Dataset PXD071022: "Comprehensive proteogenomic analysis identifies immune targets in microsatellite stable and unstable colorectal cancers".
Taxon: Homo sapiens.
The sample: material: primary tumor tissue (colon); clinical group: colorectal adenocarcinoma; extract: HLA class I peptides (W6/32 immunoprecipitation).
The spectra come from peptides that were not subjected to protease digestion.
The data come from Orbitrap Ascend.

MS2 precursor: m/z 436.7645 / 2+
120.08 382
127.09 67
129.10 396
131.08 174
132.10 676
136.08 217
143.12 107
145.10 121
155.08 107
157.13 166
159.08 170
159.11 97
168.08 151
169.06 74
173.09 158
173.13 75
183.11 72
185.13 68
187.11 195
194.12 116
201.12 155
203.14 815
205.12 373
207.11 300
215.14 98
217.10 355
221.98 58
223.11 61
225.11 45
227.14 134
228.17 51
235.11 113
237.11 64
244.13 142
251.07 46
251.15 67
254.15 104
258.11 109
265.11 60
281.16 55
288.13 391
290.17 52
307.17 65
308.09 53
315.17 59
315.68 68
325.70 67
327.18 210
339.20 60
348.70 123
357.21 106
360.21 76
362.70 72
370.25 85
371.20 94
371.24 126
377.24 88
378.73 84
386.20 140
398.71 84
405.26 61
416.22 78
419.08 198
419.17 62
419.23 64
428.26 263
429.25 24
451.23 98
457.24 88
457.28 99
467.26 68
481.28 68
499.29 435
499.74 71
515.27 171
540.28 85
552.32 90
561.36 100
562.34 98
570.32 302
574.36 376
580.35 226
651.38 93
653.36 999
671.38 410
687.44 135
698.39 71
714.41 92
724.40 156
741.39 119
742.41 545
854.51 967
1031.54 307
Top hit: KDAALATAL-(amid)
Confidence: 99%
Formula: C38H69N11O12 | Calculated monoisotopic mass: 871.5127 Da | Precursor mass error: +2.0 ppm | Matched intensity: 25% | Bond coverage: 7 of 8 | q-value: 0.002 | Protein's organism: Homo sapiens | Residues whose order the peaks leave open: K1-D2
Fragment assignments: 244.13 [b2], 258.11 [int(DAA)], 315.17 [b3], 327.18 [b7-18^2], 357.21 [int(ALAT)], 362.70 [b8-18^2], 371.20 [int(DAAL)], 386.20 [b4], 481.28 [b5-18], 499.29 [b5], 552.32 [b6-18], 570.32 [b6], 653.36 [b7-18], 671.38 [b7], 724.40 [b8-18], 742.41 [b8]